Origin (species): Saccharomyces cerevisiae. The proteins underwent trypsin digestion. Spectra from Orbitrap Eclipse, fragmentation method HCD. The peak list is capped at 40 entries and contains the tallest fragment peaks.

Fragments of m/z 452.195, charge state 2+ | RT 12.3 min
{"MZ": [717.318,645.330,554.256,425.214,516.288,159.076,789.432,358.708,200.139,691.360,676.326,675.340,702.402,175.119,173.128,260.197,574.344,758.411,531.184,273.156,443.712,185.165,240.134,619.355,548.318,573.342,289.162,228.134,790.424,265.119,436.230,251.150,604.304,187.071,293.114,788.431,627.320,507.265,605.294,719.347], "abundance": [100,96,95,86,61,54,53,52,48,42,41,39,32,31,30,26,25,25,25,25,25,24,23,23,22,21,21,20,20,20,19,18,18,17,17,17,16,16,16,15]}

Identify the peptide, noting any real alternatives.
DAYEYSR
Est. probability: 0.90

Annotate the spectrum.
y1 175.119
y3 425.214
y4 554.256
y5 717.318
b2 187.071
a2 159.076

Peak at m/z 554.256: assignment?
m/z 554.256 is assigned as y4, that is, the last 4 residues (EYSR), charge 1+.